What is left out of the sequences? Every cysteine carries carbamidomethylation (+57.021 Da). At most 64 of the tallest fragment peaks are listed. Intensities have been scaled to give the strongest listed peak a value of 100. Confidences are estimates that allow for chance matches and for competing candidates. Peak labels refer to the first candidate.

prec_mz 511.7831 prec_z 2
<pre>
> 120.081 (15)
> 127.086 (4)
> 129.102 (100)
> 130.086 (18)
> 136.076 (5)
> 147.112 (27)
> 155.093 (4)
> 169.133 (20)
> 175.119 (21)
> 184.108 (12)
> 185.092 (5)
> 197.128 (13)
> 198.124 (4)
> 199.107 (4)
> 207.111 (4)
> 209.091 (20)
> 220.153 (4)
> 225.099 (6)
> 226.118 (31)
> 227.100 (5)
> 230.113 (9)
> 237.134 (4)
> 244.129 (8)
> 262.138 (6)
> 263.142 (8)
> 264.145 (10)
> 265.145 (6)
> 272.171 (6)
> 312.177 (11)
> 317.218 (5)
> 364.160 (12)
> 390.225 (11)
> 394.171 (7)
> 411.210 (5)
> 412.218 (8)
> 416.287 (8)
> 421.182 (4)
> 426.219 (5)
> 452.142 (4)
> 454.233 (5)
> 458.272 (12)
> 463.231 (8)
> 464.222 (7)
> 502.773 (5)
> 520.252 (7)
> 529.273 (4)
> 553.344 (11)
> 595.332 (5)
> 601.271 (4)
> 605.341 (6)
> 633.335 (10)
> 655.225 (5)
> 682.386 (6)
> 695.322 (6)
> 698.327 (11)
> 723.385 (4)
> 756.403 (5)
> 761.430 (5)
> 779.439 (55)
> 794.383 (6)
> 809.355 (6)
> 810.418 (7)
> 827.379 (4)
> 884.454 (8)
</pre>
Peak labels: [(129.102, "y1-H2O"), (130.086, "y1-NH3"), (147.112, "y1"), (226.118, "b2-H2O"), (227.100, "b2-NH3"), (244.129, "b2"), (317.218, "y3"), (364.160, "PEH internal"), (390.225, "y7^2"), (416.287, "y4"), (463.231, "PEHV internal"), (502.773, "p-H2O^2"), (520.252, "PEHVG internal"), (553.344, "y5"), (633.335, "PEHVGL internal"), (682.386, "y6"), (761.430, "y7-H2O"), (779.439, "y7")]
Proposed peptide: DKPEHVGLK, probability 0.99
Modified residues: none; Formula: C45H75N13O14; Mass error: -3.9 ppm; Explained intensity: 49%; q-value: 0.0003; Precursor neutral mass: 1021.552 Da; Residues the ladder does not order: D1-K2, G7-L8
Likely also present: DPSGAHPSVR [z=2] - y1 175.119, y4 458.272, y5 595.332, y7 723.385, y8 810.418

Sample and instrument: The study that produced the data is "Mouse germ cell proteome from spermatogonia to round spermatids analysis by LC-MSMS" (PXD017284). Taxon: Mus musculus. The protease here was trypsin. MS2 spectra: HCD, acquired on Q Exactive HF.